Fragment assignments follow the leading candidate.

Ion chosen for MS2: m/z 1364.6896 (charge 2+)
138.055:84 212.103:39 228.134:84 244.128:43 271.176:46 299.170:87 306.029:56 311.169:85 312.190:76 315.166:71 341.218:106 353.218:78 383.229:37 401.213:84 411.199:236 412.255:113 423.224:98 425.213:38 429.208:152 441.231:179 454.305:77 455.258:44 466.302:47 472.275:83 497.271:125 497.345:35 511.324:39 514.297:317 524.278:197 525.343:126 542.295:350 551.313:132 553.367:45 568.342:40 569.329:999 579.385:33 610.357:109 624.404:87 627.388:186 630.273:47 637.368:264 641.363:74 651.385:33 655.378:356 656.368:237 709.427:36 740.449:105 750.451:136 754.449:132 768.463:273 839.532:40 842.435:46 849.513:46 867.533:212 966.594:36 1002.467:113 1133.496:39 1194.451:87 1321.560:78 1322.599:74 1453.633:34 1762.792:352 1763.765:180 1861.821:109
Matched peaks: y4 = 472.275, y5 +P = 569.329, y6 +S = 656.368, y7 +W = 842.435, y8 +C(+57.02) = 1002.467, y9 +M = 1133.496, y11 +GM = 1321.560, y15 = 1762.792, y16 +V = 1861.821, b3 +SGV = 244.128, b4 +A = 315.166, b6 +GG = 429.208, b7 +I = 542.295, b8 +L = 655.378, b9 +L = 768.463, b10 +V = 867.533, b11 +V = 966.594, y4-NH3 = 455.258, y5-H2O = 551.313, b6-H2O = 411.199, b7-H2O = 524.278, b8-H2O = 637.368, b9-H2O = 750.451, b10-H2O = 849.513, a6 = 401.213, a7 = 514.297, a10 = 839.532, internal-PN = 212.103, internal-GVA = 228.134, internal-AGGI = 299.170, internal-VPN = 311.169, internal-GGIL = 341.218, internal-PPLD = 423.224, internal-PNVMGM = 630.273
ID: SGVAGGILLVVPNVMGMMC(+57.02)WSPPLDK, 0.99
Molecular formula: C121H198N30O33S4; Precursor error: +1.0 ppm; Explained intensity: 70%; Observed mass: 2727.365 Da; Residues the ladder does not order: S1-V3, P12-M15, G16-M17, P23-K26

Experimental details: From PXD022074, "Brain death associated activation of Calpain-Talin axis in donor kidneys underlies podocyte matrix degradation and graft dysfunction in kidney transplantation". Source species: Homo sapiens. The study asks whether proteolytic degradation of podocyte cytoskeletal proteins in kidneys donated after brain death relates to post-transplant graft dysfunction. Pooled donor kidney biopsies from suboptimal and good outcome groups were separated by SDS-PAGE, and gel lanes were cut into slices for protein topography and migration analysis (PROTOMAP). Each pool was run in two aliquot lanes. The digestion used trypsin. Instrument for these spectra: Q Exactive HF.